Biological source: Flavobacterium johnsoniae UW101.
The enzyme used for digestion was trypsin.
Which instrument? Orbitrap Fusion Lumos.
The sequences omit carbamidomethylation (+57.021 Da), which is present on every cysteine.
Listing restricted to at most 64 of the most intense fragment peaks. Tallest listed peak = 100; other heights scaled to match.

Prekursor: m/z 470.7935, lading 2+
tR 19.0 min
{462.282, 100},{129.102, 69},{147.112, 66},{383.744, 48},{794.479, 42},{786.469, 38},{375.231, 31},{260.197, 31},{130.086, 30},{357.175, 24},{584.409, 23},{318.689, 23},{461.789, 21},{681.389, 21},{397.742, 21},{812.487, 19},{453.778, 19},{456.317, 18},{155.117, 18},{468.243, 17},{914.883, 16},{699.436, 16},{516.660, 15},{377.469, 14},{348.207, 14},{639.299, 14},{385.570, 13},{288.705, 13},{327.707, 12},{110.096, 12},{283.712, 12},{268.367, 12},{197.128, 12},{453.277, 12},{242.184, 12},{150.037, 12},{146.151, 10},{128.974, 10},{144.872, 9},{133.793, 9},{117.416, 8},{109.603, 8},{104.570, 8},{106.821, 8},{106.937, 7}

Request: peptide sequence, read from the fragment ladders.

Given a precursor m/z of 470.7935 and a charge of 2+, the neutral mass equals 939.572 Da.

Reading the y ions from the C-terminus, with water plus a proton (19.018) as the start:
y1 147.112: +128.094 = K
y2 260.197: +113.085 = L/I
y4 456.317: +196.120 = a mass that would fit P + V
y5 584.409: +128.092 = K
y6 699.436: +115.027 = D
y7 786.469: +87.033 = S
The gap from the last y ion to the whole peptide (MH+) is 154.11, which corresponds to K with the terminal +26.02

The b-ion series, read from the N-terminus, with a start of 1.007 (one proton):
b1 155.117: +154.110 = K with the terminal +26.02
b3 357.175: +202.058 = a mass that would fit A + M, or D + S
b(n) 681.389: +324.214 = an unassigned stretch
b(n) 794.479: +113.090 = L/I
Beyond the last b ion, up to the whole peptide (MH+, less water): 128.09 = K

Sequence with mass gaps: (+26)-KSDK[196.120]LK. Any L could be I.

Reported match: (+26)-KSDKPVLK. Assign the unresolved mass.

PV accounts for the 196.120 gap (calc. 196.121).
The whole peptide comes to 939.575 Da, against 939.572 measured.

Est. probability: 90%
Ion assignments: {"y1-H2O": 129.102, "y1-NH3": 130.086, "y1": 147.112, "b1": 155.117, "internal PV": 197.128, "y2-H2O": 242.184, "y2": 260.197, "b3": 357.175, "b7++": 397.742, "y4": 456.317, "prec-H2O++": 461.789, "prec-NH3++": 462.282, "b4-NH3": 468.243, "y5": 584.409, "b6": 681.389, "y6": 699.436, "y7": 786.469, "b7": 794.479}